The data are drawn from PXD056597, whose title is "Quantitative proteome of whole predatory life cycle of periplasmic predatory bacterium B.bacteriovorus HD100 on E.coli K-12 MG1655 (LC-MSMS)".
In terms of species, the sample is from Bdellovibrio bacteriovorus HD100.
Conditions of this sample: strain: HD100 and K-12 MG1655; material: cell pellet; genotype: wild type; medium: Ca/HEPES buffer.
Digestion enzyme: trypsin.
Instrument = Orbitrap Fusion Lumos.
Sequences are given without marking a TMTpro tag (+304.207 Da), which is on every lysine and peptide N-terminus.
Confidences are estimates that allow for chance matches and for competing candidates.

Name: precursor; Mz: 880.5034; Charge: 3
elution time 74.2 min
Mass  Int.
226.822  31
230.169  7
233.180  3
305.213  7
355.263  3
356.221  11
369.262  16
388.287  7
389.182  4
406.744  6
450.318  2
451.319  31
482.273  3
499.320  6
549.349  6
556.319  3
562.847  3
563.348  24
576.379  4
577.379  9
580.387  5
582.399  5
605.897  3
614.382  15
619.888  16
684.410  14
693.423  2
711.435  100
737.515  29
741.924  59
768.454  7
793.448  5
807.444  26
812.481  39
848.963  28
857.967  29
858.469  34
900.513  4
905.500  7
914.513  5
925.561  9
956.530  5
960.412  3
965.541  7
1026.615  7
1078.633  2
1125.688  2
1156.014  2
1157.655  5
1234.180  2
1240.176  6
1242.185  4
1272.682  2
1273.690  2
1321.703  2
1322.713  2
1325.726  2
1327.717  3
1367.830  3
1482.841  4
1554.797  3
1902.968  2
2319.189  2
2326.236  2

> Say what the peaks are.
{"451.319": "y1+", "614.382": "y2+", "711.435": "y3+", "356.221": "y3++", "812.481": "y4+", "406.744": "y4++", "925.561": "y5+", "1026.615": "y6+", "1157.655": "y7+", "1272.682": "y8+", "1902.968": "y13+", "737.515": "b1+", "369.262": "b1++", "499.320": "b3++", "1125.688": "b4+", "563.348": "b4++", "619.888": "b5++", "684.410": "b6++", "1482.841": "b7+", "741.924": "b7++", "807.444": "b8++", "857.967": "b9++", "914.513": "b10++", "693.423": "y3-H2O+", "848.963": "b9-H2O++", "905.500": "b10-H2O++", "389.182": "int PYQ", "305.213": "cleaved tag", "858.469": "b9++ iso1", "1273.690": "y8+ iso1"}

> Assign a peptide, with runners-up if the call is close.
KPYQLEDMTITPYK (prob. 99%)

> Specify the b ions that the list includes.
b1, b3, b4, b5, b6, b7, b8, b9 and b10.